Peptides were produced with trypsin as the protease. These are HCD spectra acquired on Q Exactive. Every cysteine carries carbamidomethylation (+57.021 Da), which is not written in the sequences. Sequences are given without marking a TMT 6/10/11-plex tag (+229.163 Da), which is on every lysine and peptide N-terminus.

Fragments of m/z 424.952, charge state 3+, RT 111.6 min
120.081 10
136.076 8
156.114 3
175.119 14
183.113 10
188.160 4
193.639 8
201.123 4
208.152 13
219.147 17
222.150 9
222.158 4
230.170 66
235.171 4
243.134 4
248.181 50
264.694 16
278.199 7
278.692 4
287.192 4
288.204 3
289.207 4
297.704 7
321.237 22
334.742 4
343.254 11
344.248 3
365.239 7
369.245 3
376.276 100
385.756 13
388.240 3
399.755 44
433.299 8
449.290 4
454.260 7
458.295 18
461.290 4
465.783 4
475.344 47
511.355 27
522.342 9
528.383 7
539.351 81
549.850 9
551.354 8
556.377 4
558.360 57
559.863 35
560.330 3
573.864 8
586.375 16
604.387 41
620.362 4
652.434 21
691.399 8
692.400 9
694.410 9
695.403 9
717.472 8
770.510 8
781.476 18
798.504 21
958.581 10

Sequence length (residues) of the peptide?
Its length is 7 residues.

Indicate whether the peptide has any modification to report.
No modifications to list.

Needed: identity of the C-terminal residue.
Lysine, written K.

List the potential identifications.
VRALEVK
Confidence: fairly confident
Runners-up: none

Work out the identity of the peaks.
* 230.170 = intact tag
* 243.134 = int. LE
* 278.692 = b3++
* 376.276 = y1
* 385.756 = y5-H2O++
* 399.755 = b5++
* 449.290 = b6++
* 475.344 = y2
* 528.383 = a3
* 539.351 = b3-NH3
* 556.377 = b3
* 586.375 = y3-H2O
* 604.387 = y3
* 652.434 = b4-NH3
* 717.472 = y4
* 770.510 = a5
* 781.476 = b5-NH3
* 798.504 = b5